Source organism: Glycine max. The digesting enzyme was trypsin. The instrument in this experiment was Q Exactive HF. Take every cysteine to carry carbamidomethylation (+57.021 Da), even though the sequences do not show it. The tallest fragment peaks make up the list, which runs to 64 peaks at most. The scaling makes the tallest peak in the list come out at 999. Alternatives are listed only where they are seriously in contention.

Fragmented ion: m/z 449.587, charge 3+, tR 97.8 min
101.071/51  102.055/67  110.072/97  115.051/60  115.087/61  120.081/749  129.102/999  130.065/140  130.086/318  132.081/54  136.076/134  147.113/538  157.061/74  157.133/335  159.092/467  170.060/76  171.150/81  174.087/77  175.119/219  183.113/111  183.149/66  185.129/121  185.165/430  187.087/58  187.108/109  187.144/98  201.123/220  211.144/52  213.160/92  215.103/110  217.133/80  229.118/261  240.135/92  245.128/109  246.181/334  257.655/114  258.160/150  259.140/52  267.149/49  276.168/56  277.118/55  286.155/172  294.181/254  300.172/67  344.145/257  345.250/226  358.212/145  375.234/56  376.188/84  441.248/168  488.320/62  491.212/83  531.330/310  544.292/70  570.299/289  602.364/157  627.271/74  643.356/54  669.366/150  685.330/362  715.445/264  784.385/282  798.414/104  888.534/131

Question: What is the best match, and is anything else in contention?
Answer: NSEKPFLWVVK (firm, 99%)

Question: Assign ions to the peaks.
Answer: {"102.06": "imm E", "120.08": "imm F", "129.10": "y1-18", "130.09": "y1-17", "147.11": "y1", "159.09": "imm W", "174.09": "a2", "246.18": "y2", "257.66": "y4-17^2", "345.25": "y3", "358.21": "int(PFL)", "531.33": "y4", "544.29": "int(PFLW)", "643.36": "int(PFLWV)", "685.33": "b6-18", "798.41": "b7-18", "888.53": "y7"}
Likely also present: AILNLSLR, 2+, precursor 450.29. Ions: y1 175.12, b2 185.13, y3 375.23, y4 488.32, y5 602.36, y6 715.45